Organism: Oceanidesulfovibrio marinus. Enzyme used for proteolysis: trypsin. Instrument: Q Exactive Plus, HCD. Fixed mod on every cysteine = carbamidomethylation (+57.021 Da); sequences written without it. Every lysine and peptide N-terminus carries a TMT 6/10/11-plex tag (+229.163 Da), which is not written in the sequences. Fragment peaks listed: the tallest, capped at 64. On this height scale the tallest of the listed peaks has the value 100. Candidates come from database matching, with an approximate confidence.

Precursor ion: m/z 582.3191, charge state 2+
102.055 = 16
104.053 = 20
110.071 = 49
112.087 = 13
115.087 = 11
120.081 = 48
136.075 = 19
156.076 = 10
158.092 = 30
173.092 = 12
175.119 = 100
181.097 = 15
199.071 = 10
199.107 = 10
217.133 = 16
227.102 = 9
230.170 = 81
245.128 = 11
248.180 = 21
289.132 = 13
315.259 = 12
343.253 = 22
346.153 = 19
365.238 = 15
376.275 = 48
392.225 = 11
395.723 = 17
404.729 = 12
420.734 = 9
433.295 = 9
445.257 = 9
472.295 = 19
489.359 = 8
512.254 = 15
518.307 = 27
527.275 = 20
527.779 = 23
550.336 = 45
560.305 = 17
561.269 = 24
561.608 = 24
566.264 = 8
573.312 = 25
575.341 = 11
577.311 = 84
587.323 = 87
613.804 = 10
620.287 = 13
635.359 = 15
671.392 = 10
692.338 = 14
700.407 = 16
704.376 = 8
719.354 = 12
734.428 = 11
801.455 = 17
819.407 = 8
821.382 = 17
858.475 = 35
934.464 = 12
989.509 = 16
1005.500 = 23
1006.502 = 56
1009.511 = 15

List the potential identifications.
LEDLTGMR - 99%

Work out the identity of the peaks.
imm E (102.055); imm M (104.053); imm R-NH3 (112.087); y1-NH3+ (158.092); y1+ (175.119); tag ion (230.170); y2-NH3+ (289.132); a1+ (315.259); b1+ (343.253); y3-NH3+ (346.153); b2+ (472.295); parent-H2O++ (573.312); y5+ (577.311); b3+ (587.323); y6+ (692.338); b4+ (700.407); b5+ (801.455); y7+ (821.382); b6+ (858.475); b7+ (989.509)

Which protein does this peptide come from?
Uncharacterized protein (DQK91_00635, A0A6P1ZPJ1), residues 435 to 442 (shared; other genes: 1).